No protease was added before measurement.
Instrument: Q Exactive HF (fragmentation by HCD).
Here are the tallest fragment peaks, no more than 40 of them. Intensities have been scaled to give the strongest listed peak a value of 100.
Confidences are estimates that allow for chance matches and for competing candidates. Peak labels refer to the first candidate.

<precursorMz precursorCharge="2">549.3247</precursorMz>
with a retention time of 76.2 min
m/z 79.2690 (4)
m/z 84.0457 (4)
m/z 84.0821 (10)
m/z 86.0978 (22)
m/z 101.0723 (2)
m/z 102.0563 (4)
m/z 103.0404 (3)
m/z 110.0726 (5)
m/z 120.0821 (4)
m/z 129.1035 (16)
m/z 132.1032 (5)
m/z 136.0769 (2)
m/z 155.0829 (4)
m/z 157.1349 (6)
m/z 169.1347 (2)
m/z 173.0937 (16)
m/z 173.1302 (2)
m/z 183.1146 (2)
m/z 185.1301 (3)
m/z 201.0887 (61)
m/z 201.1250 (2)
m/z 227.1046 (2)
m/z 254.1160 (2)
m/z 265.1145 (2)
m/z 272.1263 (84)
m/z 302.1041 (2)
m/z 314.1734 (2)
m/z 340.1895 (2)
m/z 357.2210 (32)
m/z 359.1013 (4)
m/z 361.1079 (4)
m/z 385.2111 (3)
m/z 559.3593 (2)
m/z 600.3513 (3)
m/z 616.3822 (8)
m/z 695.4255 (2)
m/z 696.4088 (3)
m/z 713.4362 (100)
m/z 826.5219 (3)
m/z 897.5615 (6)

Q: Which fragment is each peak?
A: 84.0457 E-18 immonium | 86.0978 L/I immonium | 102.0563 E immonium | 132.1032 y1 | 155.0829 int PG | 157.1349 int AL-28 | 173.0937 a2 | 185.1301 int AL | 201.0887 b2 | 254.1160 b3-18 | 272.1263 b3 | 314.1734 int EAL | 357.2210 y7^2 | 385.2111 b4 | 559.3593 y5 | 616.3822 y6 | 695.4255 y7-18 | 696.4088 y7-17 | 713.4362 y7 | 826.5219 y8 | 897.5615 y9

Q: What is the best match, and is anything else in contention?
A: AEALPGGLRTL
How sure: near certain
Not ruled out: nothing close

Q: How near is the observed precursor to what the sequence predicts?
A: The computed m/z is 549.3193; the error is therefore +9.8 ppm.

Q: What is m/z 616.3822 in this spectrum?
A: The ion at m/z 616.3822 is y6, corresponding to the last 6 residues (GGLRTL), charge 1+.

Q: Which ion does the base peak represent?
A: What appears at m/z 713.4362 is y7, namely the last 7 residues (PGGLRTL), charge 1+.